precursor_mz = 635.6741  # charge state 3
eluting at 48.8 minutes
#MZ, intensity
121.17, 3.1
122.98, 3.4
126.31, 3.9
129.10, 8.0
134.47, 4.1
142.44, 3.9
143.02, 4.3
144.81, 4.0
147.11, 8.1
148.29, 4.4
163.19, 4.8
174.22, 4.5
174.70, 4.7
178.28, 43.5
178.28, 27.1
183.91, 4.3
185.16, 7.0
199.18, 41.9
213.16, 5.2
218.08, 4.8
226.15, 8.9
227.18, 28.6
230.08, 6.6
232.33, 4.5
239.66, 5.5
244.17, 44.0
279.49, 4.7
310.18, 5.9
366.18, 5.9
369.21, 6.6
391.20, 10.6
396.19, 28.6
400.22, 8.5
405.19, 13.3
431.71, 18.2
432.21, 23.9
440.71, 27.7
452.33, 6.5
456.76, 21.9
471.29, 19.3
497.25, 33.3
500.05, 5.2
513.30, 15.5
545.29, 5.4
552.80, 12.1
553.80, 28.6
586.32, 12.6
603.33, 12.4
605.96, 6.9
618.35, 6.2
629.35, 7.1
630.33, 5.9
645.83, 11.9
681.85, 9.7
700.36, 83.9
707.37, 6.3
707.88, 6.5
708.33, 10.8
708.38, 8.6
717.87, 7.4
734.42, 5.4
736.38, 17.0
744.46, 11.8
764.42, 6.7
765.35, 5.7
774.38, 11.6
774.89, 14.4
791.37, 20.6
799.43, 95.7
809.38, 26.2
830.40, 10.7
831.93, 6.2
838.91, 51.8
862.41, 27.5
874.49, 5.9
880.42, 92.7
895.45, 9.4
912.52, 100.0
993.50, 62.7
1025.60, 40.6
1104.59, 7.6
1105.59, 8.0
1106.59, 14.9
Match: VHEIDNTAIIVNDGGLPK
Probability: 99%
Competing matches: -
Calculated monoisotopic mass: 1904.0003 Da
Precursor mass error: +0.1 ppm
Bonds covered: 12 of 17
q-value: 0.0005
Source protein: Probable galactarate dehydratase (L-threo-forming) (garD, P42240)
Observed mass: 1904.000 Da
Explained peaks: y1-H2O 129.10, y1 147.11, internal IV-CO 185.16, internal II-CO 199.18, internal IV 213.16, y2-H2O 226.15, internal II 227.18, internal DN 230.08, y2 244.17, b3 366.18, b7-H2O++ 396.19, y8++ 400.22, b7++ 405.19, b8-H2O++ 431.71, b8++ 440.71, y9++ 456.76, y5 471.29, b9++ 497.25, y10++ 513.30, b10++ 553.80, y6 586.32, b11++ 603.33, y7 700.36, b6 708.33, b13++ 717.87, b15++ 774.89, b7-H2O 791.37, y8 799.43, b7 809.38, b8-H2O 862.41, b8 880.42, y9 912.52, b9 993.50, y10 1025.60, b10 1106.59

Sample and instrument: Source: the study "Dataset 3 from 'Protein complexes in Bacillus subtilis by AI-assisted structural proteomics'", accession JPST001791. The sample originates from Bacillus subtilis subsp. subtilis str. 168. Experimental condition: strain: 168; material: cells, soluble proteome; treatment: in-cell crosslinking with DSSO; extract: crosslinked peptides enriched by cation exchange and size exclusion chromatography. The protease used was trypsin. Instrument of acquisition: Orbitrap Fusion Lumos.